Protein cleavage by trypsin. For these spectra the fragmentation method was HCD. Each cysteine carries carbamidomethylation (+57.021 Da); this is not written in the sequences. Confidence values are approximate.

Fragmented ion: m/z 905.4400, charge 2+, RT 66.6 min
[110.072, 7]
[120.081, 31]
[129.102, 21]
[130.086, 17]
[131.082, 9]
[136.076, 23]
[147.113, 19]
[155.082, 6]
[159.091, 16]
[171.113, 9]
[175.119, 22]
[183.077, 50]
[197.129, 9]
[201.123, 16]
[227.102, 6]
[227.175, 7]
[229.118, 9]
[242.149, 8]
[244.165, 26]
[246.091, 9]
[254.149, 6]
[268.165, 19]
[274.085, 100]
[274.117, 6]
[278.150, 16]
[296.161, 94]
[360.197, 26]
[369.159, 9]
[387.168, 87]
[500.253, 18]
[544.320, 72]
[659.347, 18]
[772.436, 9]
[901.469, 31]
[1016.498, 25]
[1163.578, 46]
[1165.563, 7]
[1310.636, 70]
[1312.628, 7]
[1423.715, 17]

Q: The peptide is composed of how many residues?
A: It contains 16 residues.

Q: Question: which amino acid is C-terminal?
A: Arginine, R.

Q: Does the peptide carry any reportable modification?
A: Yes (acetylation on the N-terminus).

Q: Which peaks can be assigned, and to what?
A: 175.119 -> y1 | 360.197 -> y4 | 544.320 -> y6 | 659.347 -> y7 | 772.436 -> y8 | 901.469 -> y9 | 1016.498 -> y10 | 1163.578 -> y11 | 1310.636 -> y12 | 1423.715 -> y13 | 274.085 -> b2 | 387.168 -> b3 | 500.253 -> b4 | 369.159 -> b3-H2O | 246.091 -> a2 | 171.113 -> int. IG | 201.123 -> int. ID-CO | 227.175 -> int. LI | 229.118 -> int. ID | 242.149 -> int. AIG | 120.081 -> imm. F

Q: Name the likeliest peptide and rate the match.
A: [Acetyl]-ACLIFFDEIDAIGGAR
Confidence in the match: 90%

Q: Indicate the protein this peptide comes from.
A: 26S proteasome regulatory subunit 7 (PSMC2, P35998), residues 269 to 284.